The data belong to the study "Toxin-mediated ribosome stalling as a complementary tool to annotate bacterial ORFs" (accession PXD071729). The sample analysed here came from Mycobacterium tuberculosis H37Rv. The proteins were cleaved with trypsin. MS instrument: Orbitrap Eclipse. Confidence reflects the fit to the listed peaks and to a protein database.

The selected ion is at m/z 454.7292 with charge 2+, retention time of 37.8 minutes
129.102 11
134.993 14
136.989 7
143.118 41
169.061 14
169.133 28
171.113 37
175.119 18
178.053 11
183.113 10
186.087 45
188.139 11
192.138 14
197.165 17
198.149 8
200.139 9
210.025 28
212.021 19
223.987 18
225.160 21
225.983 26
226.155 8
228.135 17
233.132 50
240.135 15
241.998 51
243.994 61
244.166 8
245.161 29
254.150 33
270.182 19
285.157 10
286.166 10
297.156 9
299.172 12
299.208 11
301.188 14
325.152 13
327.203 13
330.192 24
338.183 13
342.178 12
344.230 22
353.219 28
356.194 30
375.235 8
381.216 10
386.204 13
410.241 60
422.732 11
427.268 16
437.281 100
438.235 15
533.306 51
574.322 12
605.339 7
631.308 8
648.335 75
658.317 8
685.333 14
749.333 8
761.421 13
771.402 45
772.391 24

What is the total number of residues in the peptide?
Its length is 8 residues.

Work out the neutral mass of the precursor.
M = (m/z − 1.00728) × 2 = 907.444 Da.

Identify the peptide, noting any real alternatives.
M(ox)IDGTSLR
How sure: 99%
Not ruled out: none

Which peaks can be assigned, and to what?
175.119 = y1, 233.132 = a2, 375.235 = y3, 381.216 = y7^2, 422.732 = p-64^2, 533.306 = y5, 631.308 = y6-17, 648.335 = y6, 761.421 = y7

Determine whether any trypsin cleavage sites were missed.
Zero.